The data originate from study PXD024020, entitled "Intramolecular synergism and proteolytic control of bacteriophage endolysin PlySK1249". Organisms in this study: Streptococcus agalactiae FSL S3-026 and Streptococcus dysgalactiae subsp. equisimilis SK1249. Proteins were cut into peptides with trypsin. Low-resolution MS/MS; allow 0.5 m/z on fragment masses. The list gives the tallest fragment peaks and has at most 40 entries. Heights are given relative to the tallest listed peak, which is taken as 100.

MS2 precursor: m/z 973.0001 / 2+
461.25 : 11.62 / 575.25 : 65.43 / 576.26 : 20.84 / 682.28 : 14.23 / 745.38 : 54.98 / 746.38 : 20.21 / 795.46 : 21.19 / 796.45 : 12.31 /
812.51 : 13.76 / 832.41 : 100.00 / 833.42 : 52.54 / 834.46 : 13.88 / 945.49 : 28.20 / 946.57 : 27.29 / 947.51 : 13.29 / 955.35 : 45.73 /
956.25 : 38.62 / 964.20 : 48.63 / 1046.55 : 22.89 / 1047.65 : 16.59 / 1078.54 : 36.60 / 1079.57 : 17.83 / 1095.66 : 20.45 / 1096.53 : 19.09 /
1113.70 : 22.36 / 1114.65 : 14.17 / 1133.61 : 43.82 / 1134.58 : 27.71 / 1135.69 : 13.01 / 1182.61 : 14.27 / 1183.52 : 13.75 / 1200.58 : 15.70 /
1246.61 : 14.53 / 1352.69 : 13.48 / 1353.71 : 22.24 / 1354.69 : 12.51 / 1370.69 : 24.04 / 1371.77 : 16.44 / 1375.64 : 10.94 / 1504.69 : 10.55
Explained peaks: 461.25 = y4, 575.25 = y5, 576.26 = y5 13C, 682.28 = b6-NH3, 745.38 = y7, 746.38 = y7 13C, 795.46 = b7-NH3, 796.45 = b7-NH3 13C, 812.51 = b7, 832.41 = y8, 833.42 = y8 13C, 945.49 = y9, 964.20 = parent-H2O 2+, 1046.55 = y10, 1047.65 = y10 13C, 1095.66 = b10-H2O, 1113.70 = b10, 1114.65 = b10 13C, 1133.61 = y11, 1134.58 = y11 13C, 1182.61 = b11-H2O, 1200.58 = b11, 1246.61 = y12, 1352.69 = b13-H2O, 1353.71 = b13-NH3, 1354.69 = b13-NH3 13C, 1370.69 = b13, 1371.77 = b13 13C, 1375.64 = y13, 1504.69 = y14
Proposed peptide: QLAQEELSTLSGINAENK (almost certain, 99%)
Modified residues: none
Chemical formula: C81H137N23O32
Calculated mass: 1943.9800 Da
Matched intensity: 77%
Cleavages seen: 10 of 17
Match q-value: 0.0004
Residues the ladder does not order: Q1-Q4, G12-I13, A15-K18